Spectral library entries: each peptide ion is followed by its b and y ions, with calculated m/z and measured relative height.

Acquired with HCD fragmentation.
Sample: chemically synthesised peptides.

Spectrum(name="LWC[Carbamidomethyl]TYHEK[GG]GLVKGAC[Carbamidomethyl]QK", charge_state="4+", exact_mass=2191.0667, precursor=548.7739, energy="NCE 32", mz=np.array([147.11, 275.17, 300.17, 346.18, 395.72, 435.20, 490.26, 544.62, 563.26, 578.30, 601.84, 631.64, 666.36, 691.36, 693.67, 734.89, 790.42, 816.42, 866.94, 946.96]), intensity=np.array([0.370, 0.050, 0.190, 0.090, 0.050, 0.090, 0.090, 0.070, 0.340, 0.160, 0.060, 1.000, 0.160, 0.250, 0.380, 0.230, 0.150, 0.190, 0.190, 0.110]), ann=["y1", "y2", "b2", "y6++", "y7++", "y3", "y12+++", "y13+++", "y5", "y14+++", "y10++", "y15+++", "y11++", "y6", "y16+++", "y12++", "y7", "y13++", "y14++", "y15++"])

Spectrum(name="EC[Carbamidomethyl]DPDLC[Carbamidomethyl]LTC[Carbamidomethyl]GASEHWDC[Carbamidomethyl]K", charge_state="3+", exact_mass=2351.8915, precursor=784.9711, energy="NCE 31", mz=np.array([147.11, 290.08, 307.14, 405.11, 422.17, 608.25, 625.24, 675.76, 732.31, 745.31, 812.32, 868.86, 874.35, 926.38, 961.38, 974.90, 1032.42, 1089.44, 1249.47, 1350.52, 1463.60]), intensity=np.array([0.240, 0.170, 0.840, 0.080, 0.150, 0.370, 0.200, 0.330, 0.350, 0.270, 0.500, 0.260, 0.130, 0.220, 0.330, 1.000, 0.290, 0.480, 0.390, 0.410, 0.170]), ann=["y1", "b2", "y2", "b3", "y3", "y4", "y10++", "y11++", "y12++", "y5", "y13++", "y14++", "y6", "y15++", "y7", "y16++", "y8", "y9", "y10", "y11", "y12"])

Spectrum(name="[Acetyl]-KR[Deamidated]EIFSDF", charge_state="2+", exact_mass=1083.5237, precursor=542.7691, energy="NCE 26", mz=np.array([166.09, 171.11, 281.11, 368.15, 457.24, 515.21, 570.32, 717.39, 804.43, 919.45]), intensity=np.array([1.000, 0.090, 0.550, 0.190, 0.040, 0.230, 0.190, 0.130, 0.100, 0.420]), ann=["y1", "b1", "y2", "y3", "b3", "y4", "b4", "b5", "b6", "b7"])

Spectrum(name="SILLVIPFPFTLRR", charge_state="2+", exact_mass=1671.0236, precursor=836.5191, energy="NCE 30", mz=np.array([175.12, 201.12, 314.21, 427.29, 517.30, 526.36, 573.84, 639.44, 679.92, 736.46, 789.47, 936.54, 1033.59, 1146.68, 1341.82, 1497.92]), intensity=np.array([0.270, 0.230, 0.570, 0.650, 0.480, 0.370, 0.240, 0.060, 0.120, 0.150, 0.090, 0.090, 1.000, 0.280, 0.070, 0.070]), ann=["y1", "b2", "b3", "b4", "y8++", "b5", "y9++", "b6", "y11++", "y12++", "y6", "y7", "y8", "y9", "b12", "b13"])

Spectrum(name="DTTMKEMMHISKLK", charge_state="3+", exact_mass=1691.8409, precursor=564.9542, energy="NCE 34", mz=np.array([147.11, 217.08, 260.20, 318.13, 363.24, 388.29, 428.76, 449.17, 475.32, 494.28, 553.23, 558.80, 588.41, 609.77, 622.85, 688.37, 706.31, 725.47, 738.89, 773.87, 837.35, 856.51, 968.39, 987.55, 1105.45, 1116.59, 1218.53, 1244.69]), intensity=np.array([1.000, 0.436, 0.410, 0.115, 0.295, 0.103, 0.026, 0.026, 0.461, 0.077, 0.115, 0.141, 0.436, 0.038, 0.359, 0.372, 0.128, 0.205, 0.244, 0.051, 0.103, 0.064, 0.090, 0.051, 0.038, 0.090, 0.026, 0.013]), ann=["y1", "b2", "y2", "b3", "y6++", "y3", "y7++", "b4", "y4", "y8++", "b9++", "y9++", "y5", "b10++", "y10++", "y11++", "b6", "y6", "y12++", "b13++", "b7", "y7", "b8", "y8", "b9", "y9", "b10", "y10"])

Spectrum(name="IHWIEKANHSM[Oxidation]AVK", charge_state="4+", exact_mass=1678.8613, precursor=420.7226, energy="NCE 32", mz=np.array([147.11, 246.18, 251.15, 317.22, 344.68, 401.70, 406.21, 415.22, 437.23, 464.25, 477.25, 501.26, 522.93, 550.31, 551.29, 565.30, 565.78, 622.33, 679.36, 688.34, 715.37, 802.39, 873.42, 1001.52]), intensity=np.array([0.800, 0.190, 1.000, 0.170, 0.130, 0.100, 0.050, 0.040, 0.960, 0.100, 0.030, 0.180, 0.380, 0.120, 0.320, 0.040, 0.100, 0.160, 0.170, 0.120, 0.120, 0.050, 0.160, 0.030]), ann=["y1", "y2", "b2", "y3", "y6++", "y7++", "b10+++", "y11+++", "b3", "y4", "y12+++", "y9++", "y13+++", "b4", "y5", "b9++", "y10++", "y11++", "b5", "y6", "y12++", "y7", "y8", "y9"])

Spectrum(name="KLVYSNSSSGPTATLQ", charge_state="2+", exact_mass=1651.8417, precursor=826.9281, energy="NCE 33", mz=np.array([147.08, 242.19, 260.16, 341.25, 361.21, 432.25, 504.32, 560.79, 591.35, 611.31, 630.35, 646.83, 687.37, 697.35, 705.39, 774.40, 792.43, 861.43, 879.46, 948.46, 966.49, 1023.51, 1221.61, 1292.65, 1393.70]), intensity=np.array([1.000, 0.040, 0.460, 0.210, 0.060, 0.020, 0.120, 0.020, 0.040, 0.050, 0.030, 0.020, 0.020, 0.040, 0.050, 0.020, 0.040, 0.030, 0.050, 0.040, 0.090, 0.130, 0.030, 0.040, 0.030]), ann=["y1", "b2", "y2", "b3", "y3", "y4", "b4", "b11++", "b5", "b12++", "y6", "b13++", "y7", "b14++", "b6", "y8", "b7", "y9", "b8", "y10", "b9", "b10", "b12", "b13", "b14"])

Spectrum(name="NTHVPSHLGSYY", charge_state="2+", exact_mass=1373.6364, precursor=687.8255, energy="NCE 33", mz=np.array([182.08, 216.10, 345.14, 353.16, 387.19, 443.73, 452.23, 472.24, 515.76, 580.28, 597.29, 602.28, 630.80, 636.31, 739.34, 773.37, 826.37, 886.45, 923.43, 1022.49, 1159.55]), intensity=np.array([0.180, 0.060, 0.160, 0.750, 0.210, 0.110, 0.500, 0.150, 0.210, 0.210, 0.040, 0.060, 0.030, 0.070, 0.130, 0.110, 0.060, 0.040, 1.000, 0.280, 0.070]), ann=["y1", "b2", "y2", "b3", "b7++", "b8++", "b4", "b9++", "b10++", "y10++", "b11++", "y5", "y11++", "b6", "y6", "b7", "y7", "b8", "y8", "y9", "y10"])